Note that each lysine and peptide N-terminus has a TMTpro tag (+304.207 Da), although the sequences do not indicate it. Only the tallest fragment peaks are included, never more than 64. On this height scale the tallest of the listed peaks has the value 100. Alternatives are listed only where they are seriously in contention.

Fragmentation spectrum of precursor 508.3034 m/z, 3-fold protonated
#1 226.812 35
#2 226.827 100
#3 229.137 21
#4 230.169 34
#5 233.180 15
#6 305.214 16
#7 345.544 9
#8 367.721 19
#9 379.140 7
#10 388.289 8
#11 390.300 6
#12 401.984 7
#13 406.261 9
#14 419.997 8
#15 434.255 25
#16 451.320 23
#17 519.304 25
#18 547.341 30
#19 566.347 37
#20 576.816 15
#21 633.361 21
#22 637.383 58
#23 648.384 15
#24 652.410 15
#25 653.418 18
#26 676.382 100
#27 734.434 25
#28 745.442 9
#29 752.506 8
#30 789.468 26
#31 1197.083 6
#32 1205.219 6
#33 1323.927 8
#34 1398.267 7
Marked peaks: 451.320 = y1; 566.347 = y2; 637.383 = y3; 734.434 = y4; 367.721 = y4^2; 434.255 = b1; 547.341 = b2; 676.382 = b3; 789.468 = b4; 406.261 = a1; 648.384 = a3; 305.214 = intact tag
Candidate: ELEIPAS[+27.9949]K - probable, 90%
Precursor error: -1.0 ppm
Share of listed intensity explained: 50%
Cleavages seen: 7 of 7
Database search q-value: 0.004
Source protein: Probable acetyl-CoA acetyltransferase (Bd2095, Q6MLB9)
Location: 328-335
Species: Bdellovibrio bacteriovorus
Neutral mass: 1521.888 Da

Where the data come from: The proteins had been digested by trypsin. Instrument | Orbitrap Fusion Lumos.